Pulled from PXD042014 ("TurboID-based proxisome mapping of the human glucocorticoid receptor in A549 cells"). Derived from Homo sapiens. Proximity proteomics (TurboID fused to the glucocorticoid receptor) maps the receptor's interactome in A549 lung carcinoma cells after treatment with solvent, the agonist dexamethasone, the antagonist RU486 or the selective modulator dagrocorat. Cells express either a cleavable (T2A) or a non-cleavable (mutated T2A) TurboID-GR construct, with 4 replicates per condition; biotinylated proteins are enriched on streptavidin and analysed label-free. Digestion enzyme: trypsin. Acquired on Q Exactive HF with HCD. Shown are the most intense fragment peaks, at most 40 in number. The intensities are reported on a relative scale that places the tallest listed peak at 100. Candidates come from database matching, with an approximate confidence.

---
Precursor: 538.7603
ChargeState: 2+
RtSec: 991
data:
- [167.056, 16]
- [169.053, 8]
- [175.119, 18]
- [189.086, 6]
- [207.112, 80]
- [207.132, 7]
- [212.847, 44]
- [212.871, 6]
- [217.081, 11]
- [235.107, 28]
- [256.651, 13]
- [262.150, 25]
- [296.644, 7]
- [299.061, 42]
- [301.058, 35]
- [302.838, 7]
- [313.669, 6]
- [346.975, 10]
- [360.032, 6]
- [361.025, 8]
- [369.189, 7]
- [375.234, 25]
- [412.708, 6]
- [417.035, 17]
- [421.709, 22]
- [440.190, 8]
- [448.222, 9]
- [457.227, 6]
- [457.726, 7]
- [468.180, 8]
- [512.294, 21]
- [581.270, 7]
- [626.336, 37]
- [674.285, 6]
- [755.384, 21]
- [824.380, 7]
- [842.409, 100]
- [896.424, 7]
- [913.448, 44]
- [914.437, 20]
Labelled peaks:
175.119  y1
262.150  y2
375.234  y3
512.294  y4
256.651  y4^2+
626.336  y5
313.669  y5^2+
755.384  y6
842.409  y7
421.709  y7^2+
913.448  y8
457.227  y8^2+
235.107  b2
369.189  y6-H2O^2+
412.708  y7-H2O^2+
896.424  y8-NH3
448.222  y8-H2O^2+
207.112  a2
189.086  internal SE-CO
217.081  internal SE
468.180  internal SENH
457.726  y8^2+ isotope
Best match: YASENHLSR [firm]
Chemical formula: C45H69N15O16
Bonds covered: 8 of 8
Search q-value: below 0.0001
Source protein: Transmembrane 4 L6 family member 1 (TM4SF1, P30408)
Location: 37-45
Taxon: Homo sapiens
Neutral mass: 1075.506 Da
Stretches of unproven order: none